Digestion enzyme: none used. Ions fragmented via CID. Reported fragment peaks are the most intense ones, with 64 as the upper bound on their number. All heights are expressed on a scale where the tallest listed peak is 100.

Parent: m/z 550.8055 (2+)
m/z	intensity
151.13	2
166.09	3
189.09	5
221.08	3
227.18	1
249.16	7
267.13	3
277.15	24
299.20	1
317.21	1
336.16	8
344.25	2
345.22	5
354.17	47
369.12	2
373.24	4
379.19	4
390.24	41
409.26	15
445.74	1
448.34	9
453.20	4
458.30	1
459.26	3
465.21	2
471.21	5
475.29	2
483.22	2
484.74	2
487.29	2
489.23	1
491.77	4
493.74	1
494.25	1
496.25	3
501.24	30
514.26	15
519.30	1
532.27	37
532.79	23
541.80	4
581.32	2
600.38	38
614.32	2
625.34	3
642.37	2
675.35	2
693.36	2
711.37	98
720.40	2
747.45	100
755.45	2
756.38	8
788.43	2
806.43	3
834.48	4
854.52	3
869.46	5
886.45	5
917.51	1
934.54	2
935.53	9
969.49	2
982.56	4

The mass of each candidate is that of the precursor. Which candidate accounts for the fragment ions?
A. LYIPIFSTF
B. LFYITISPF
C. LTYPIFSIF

A (LYIPIFSTF).

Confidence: 0.99
Identified fragments:
747.45 → b6
711.37 → y6
354.17 → y3
390.24 → b3
600.38 → b5
501.24 → y4
277.15 → b2
935.53 → b8
336.16 → y3-18
249.16 → a2
189.09 → int. ST
834.48 → b7
541.80 → parent-18(2+)
267.13 → y2
166.09 → y1
483.22 → y4-18
614.32 → y5
693.36 → y6-18
487.29 → b4
917.51 → b8-18